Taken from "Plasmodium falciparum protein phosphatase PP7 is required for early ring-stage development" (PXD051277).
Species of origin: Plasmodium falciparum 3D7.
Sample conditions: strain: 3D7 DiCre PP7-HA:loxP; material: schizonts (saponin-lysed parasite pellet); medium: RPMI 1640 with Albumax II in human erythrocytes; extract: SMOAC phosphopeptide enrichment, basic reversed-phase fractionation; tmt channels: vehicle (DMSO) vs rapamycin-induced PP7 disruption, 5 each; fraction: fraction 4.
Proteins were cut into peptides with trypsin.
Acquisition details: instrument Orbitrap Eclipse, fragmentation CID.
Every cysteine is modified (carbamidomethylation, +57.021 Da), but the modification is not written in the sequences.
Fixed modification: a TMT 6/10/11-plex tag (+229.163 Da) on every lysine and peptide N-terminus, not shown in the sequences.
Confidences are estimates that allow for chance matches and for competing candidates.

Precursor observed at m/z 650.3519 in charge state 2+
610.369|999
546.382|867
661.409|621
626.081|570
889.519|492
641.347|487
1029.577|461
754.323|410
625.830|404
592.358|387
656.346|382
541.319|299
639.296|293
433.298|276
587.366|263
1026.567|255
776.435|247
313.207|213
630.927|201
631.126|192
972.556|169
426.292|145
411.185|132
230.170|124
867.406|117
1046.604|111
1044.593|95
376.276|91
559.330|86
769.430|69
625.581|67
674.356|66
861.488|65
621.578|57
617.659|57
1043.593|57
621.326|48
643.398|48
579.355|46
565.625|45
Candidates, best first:
- T(+79.97)IDDIGK | 55%
- T(+79.97)LDDIGK | 45%
These differ only by I and L, which have the same mass.
Precursor neutral mass: 1298.689 Da
Interpreted peaks under the best match:
m/z 376.276: y1
m/z 433.298: y2
m/z 546.382: y3
m/z 661.409: y4
m/z 776.435: y5
m/z 889.519: y6
m/z 411.185: b1
m/z 639.296: b3
m/z 754.323: b4
m/z 867.406: b5
m/z 643.398: y4-H2O
m/z 426.292: b2-H3PO4
m/z 541.319: b3-H3PO4
m/z 656.346: b4-H3PO4
m/z 769.430: b5-H3PO4
m/z 641.347: parent-H2O++
m/z 230.170: cleaved tag